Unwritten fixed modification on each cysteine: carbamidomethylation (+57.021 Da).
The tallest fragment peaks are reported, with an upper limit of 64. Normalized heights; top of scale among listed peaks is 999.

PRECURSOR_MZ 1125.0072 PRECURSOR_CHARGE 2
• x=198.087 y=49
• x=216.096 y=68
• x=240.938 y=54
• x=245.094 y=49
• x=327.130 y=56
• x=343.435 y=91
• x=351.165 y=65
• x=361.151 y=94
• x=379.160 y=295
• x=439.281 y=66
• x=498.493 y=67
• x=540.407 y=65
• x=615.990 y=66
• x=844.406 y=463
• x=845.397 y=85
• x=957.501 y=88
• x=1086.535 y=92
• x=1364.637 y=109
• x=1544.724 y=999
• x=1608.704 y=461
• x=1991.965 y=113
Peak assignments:
mz,ion
844.406,y7
957.501,y8 +I
1086.535,y9 +E
1364.637,y11 +YD
1608.704,y13 +PM[Oxidation]
216.096,b2 +NT
379.160,b3 +Y
845.397,y14-H2O^2
198.087,b2-H2O
361.151,b3-H2O
351.165,a3
245.094,int(PM[Oxidation])
327.130,int(YY)
Sequence: NTYYVPM[Oxidation]YDEIPENISER
Reliability: fairly high
Modified residues: oxidation on M7
Formula: C99H145N23O35S
Calculated mass: 2247.9994 Da
Mass error: +0.2 ppm
Explained intensity: 56%
Protein match: Innexin (inx, A0A8S3PUB8)
Protein positions: 341-358
Species: Mytilus edulis

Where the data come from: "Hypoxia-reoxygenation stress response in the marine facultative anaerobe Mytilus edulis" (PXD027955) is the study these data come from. Sample from Mytilus edulis. Recorded for this sample: material: digestive gland mitochondria; extract: phosphoprotein enrichment; treatment: normoxic control. Digested with trypsin. Recorded on Q Exactive.